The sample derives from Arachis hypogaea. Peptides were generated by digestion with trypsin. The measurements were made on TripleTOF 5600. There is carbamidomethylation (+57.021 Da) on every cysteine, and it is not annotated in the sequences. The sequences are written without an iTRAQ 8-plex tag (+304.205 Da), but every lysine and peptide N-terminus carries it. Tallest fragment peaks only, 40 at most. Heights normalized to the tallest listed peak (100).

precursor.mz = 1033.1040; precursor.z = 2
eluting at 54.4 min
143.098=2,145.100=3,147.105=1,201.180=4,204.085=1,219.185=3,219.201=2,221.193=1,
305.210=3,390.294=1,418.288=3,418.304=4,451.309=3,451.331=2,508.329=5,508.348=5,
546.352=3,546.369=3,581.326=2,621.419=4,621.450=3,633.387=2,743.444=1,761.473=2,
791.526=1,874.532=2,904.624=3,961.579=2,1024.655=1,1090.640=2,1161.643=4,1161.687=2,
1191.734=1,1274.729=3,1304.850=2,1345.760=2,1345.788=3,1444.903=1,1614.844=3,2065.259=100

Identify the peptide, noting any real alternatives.
IQSQLSEALAVIGK (prob. 99%)

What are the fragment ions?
[(508.348, "y2 +GK"), (621.419, "y3 +I"), (791.526, "y5 +AV"), (904.624, "y6 +L"), (1191.734, "y9 +SEA"), (418.304, "b1 +I"), (546.352, "b2 +Q"), (633.387, "b3 +S"), (874.532, "b5 +QL"), (961.579, "b6 +S"), (1161.643, "b8 +EA"), (1274.729, "b9 +L"), (1345.760, "b10 +A"), (743.444, "b4-H2O"), (2065.259, "parent")]

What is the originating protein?
Importin N-terminal domain-containing protein (Ahy_A06g027687, A0A445CPG8), residues 114 to 127 (shared; other genes: 1).

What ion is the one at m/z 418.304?
The ion b1 gives the peak at m/z 418.304; it corresponds to the first residue (I), charge 1+.

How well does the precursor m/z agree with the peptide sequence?
Error in ppm: -22.7 (calculated m/z 1033.1275).